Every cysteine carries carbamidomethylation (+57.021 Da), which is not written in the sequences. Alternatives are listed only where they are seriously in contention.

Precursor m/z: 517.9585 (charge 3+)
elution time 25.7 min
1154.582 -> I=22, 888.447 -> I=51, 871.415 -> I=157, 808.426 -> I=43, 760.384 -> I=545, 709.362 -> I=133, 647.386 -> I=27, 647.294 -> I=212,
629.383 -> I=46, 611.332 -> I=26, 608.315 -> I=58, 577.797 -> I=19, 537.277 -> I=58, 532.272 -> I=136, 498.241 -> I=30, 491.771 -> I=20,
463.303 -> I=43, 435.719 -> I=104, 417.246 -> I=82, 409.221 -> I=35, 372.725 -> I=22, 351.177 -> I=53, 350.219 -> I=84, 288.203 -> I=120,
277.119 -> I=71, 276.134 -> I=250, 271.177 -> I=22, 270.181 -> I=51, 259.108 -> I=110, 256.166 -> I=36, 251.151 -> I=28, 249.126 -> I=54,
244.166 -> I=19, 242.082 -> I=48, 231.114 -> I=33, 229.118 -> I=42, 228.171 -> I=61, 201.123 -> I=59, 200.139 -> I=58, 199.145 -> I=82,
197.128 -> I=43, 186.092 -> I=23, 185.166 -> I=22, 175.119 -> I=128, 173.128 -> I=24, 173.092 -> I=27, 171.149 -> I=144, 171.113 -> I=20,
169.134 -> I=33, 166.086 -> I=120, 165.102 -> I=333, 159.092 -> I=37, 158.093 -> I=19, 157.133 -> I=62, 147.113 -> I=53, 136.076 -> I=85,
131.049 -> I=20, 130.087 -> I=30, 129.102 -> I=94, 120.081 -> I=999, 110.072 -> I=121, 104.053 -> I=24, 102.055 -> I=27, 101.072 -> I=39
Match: VLHLPSPVTAQAYR, 99%
Intensity explained: 17%; Cleavages seen: 9 of 13; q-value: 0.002; Protein match: Elongation factor 2 (EFT1, P32324); Protein positions: 339-352; Neutral mass: 1550.854 Da
Identified fragments:
y6 709.362
y1 175.119
immonium H 110.072
immonium Y 136.076
b3 350.219
y5 608.315
y4 537.277
b6-H2O 629.383
y7 808.426
b4 463.303
immonium Q 101.072
y3 409.221
b6 647.386
b7(2+) 372.725
a2 185.166
y1-NH3 158.093

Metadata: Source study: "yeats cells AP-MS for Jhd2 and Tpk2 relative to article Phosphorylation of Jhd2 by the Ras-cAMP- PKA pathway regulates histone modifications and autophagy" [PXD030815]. Origin (species): Saccharomyces cerevisiae. Enzyme used for proteolysis: trypsin. Run on Q Exactive HF, fragmented with HCD.